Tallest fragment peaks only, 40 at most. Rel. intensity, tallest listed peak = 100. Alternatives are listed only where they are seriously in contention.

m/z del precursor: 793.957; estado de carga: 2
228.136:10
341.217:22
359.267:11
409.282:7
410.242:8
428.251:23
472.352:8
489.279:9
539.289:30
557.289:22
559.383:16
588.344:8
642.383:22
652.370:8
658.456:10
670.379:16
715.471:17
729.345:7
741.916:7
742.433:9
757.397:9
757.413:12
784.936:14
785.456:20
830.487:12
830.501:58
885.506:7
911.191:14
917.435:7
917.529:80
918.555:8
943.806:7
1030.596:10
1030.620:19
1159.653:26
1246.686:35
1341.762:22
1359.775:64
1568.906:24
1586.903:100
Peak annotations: y3 359.267, y4 472.352, y5 559.383, y6 658.456, y7 715.471, y8 830.501, y9 917.529, y10 1030.620, y11 1159.653, y12 1246.686, y13 1359.775, b2 228.136, b3 341.217, b4 428.251, b5 557.289, b6 670.379, b7 757.413, y13-H2O 1341.762, b4-H2O 410.242, b5-H2O 539.289, b6-H2O 652.370, a6 642.383, parent-H2O 2+ 784.936, parent 1586.903
Call: NLLSELSN(+0.98)GVSLIVK (confident)
Matched intensity: 80%; Cleavages seen: 11 of 14; Residues whose order the peaks leave open: N1-L2, I13-K15

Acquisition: Proteins were cut into peptides with trypsin. Analysis was carried out on timsTOF HT.